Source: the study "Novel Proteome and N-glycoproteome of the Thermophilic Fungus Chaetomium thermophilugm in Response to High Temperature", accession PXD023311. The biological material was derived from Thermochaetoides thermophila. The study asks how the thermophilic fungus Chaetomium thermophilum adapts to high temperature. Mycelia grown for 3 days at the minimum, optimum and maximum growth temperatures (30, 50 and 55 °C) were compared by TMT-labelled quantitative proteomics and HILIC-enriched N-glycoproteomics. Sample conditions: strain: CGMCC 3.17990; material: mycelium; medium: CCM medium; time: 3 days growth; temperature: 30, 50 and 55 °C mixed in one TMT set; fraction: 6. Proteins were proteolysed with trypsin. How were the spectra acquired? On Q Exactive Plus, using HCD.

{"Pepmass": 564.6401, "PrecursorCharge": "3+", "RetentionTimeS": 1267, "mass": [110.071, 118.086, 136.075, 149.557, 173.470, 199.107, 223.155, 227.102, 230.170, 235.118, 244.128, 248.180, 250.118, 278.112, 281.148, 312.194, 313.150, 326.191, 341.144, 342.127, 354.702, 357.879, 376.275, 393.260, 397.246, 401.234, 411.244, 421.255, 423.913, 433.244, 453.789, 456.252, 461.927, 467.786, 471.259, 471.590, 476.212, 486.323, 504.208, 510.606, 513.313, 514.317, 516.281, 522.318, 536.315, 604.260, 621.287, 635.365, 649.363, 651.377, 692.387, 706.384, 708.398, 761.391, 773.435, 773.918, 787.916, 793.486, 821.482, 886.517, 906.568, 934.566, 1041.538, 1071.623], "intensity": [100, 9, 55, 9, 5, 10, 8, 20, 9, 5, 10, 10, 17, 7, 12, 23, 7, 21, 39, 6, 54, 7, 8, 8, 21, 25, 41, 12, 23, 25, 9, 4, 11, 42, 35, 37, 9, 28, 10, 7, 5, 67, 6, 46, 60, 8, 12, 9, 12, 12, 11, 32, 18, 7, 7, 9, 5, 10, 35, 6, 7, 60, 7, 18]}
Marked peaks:
- y1 +V, 118.086
- y2 +Y, 281.148
- y5 +PEN, 621.287
- y9, 1041.538
- b2 +(+229.16)-GN, 401.234
- b3 +L, 514.317
- b4 +H, 651.377
- b4++, 326.191
- b5 +G, 708.398
- b5++, 354.702
- b6 +I, 821.482
- b6++, 411.244
- b7 +L, 934.566
- b7++, 467.786
- b8 +H, 1071.623
- b8++, 536.315
- b10++ +PE, 649.363
- b11++ +N, 706.384
- b12++ +Y, 787.916
- y5-NH3, 604.260
- a3, 486.323
- a6, 793.486
- a7, 906.568
- internal-PE-CO, 199.107
- internal-PE, 227.102
- internal-HP, 235.118
- internal-NY-CO, 250.118
- internal-NY, 278.112
- internal-PEN, 341.144
- internal-LHGI, 421.255
- internal-PENY, 504.208
- Imm-H, 110.071
- Imm-Y, 136.075
- intact tag, 230.170
Possible identities:
  (+229.16)-GNLHGILHPENYV (99%)
PTMs: a TMT 6/10/11-plex tag on the N-terminus
Calculated monoisotopic mass: 1690.8994 Da
Error: -0.5 ppm
Intensity explained: 70%
Bonds covered: 10 of 12
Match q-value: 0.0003
Species: Chaetomium thermophilum